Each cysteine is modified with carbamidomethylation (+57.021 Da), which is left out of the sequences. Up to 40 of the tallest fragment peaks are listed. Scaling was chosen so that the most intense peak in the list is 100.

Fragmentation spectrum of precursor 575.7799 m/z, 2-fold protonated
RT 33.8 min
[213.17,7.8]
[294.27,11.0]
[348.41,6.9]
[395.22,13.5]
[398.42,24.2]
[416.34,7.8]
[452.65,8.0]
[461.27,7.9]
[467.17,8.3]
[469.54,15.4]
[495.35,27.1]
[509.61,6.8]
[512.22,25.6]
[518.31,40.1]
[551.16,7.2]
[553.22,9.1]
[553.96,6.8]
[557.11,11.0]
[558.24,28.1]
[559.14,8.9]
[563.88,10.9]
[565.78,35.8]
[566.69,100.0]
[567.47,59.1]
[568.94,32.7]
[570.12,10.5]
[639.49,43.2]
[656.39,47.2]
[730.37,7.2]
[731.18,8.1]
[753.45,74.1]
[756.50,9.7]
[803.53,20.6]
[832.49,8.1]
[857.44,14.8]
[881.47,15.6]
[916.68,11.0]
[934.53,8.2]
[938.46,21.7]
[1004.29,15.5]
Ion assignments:
m/z 294.27: y2 +FK
m/z 395.22: y3 +T
m/z 639.49: y5 +PF
m/z 753.45: y6 +N
m/z 881.47: y7 +Q
m/z 938.46: y8 +G
m/z 518.31: y9²⁺ +P
m/z 213.17: b2 +DP
m/z 398.42: b4 +GQ
m/z 512.22: b5 +N
m/z 756.50: b7 +PF
m/z 857.44: b8 +T
m/z 1004.29: b9 +F
m/z 495.35: b5-NH3
m/z 566.69: parent-H2O²⁺
Candidates:
1. DPGQNPFTFK (high)
PTMs: none; Chemical formula: C53H75N13O16; Precursor mass error: -0.2 ppm; Explained intensity: 53%; Bond coverage: 8 of 9; Order not shown by the fragments: P6-F7

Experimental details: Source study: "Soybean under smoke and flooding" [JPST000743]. Gel-free/label-free proteomics of soybean root including hypocotyl; protein extraction, tryptic digestion, nanoLC-MS/MS on an LTQ Orbitrap. Experimental condition: organism: Glycine max. Proteins were subjected to digestion with trypsin. Instrument of acquisition: LTQ Orbitrap. Fragment m/z values are accurate only to about 0.5.